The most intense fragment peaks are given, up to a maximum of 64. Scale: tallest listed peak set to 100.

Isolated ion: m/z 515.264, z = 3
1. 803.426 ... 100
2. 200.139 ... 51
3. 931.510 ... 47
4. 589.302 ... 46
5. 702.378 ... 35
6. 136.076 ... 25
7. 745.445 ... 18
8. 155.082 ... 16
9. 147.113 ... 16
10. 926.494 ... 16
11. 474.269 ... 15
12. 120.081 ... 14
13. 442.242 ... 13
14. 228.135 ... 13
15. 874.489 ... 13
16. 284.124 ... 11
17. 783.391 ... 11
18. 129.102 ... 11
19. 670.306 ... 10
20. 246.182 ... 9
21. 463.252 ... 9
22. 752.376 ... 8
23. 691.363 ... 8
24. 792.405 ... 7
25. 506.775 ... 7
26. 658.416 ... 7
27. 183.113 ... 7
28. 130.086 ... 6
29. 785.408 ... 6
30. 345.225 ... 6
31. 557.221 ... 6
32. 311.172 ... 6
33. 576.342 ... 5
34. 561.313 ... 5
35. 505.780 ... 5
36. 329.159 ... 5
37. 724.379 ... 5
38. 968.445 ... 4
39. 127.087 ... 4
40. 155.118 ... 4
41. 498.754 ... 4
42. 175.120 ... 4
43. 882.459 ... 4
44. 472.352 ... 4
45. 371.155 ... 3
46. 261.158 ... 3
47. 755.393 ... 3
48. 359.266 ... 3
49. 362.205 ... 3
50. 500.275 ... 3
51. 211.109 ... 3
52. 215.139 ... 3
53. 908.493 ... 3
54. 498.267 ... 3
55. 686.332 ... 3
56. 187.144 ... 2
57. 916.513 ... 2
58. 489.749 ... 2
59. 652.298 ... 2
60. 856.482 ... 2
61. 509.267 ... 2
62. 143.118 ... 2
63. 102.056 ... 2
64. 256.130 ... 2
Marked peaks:
120.081 → Imm-F
129.102 → y1-H2O
130.086 → y1-NH3
136.076 → Imm-Y
147.113 → y1
261.158 → y2
329.159 → b3
362.205 → y3
442.242 → b4
463.252 → y4
509.267 → prec-H2O+++
561.313 → a5
576.342 → y5
589.302 → b5
691.363 → y6
724.379 → a6
752.376 → b6
792.405 → y7
968.445 → b8
Top hit: RGDIFYTDITTNK
How sure: confident, 99%
Mods: none
Calculated monoisotopic mass: 1542.7678 Da
Explained intensity: 29%
Bond coverage: 10 of 12
Species: Cellulophaga lytica
Order taken from the database: R1-D3
Likely also present: NLTLDEGLR [z=2] - y1 175.120, b2 228.135, y3 345.225, y4 474.269, y6 702.378, y7 803.426, y8 916.513

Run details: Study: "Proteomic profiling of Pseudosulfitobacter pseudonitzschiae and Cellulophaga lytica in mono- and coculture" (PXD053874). Species in the dataset: Cellulophaga lytica and Pseudosulfitobacter pseudonitzschiae. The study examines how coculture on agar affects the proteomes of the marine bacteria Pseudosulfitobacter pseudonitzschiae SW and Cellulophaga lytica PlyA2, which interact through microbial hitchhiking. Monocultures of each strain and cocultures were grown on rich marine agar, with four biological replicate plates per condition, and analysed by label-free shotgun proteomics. Experimental condition: material: cells from agar colonies; medium: RMAR agar (1.2% agar). The digesting enzyme was trypsin. Peptides were fragmented with HCD and the spectra were recorded on Orbitrap Exploris 480.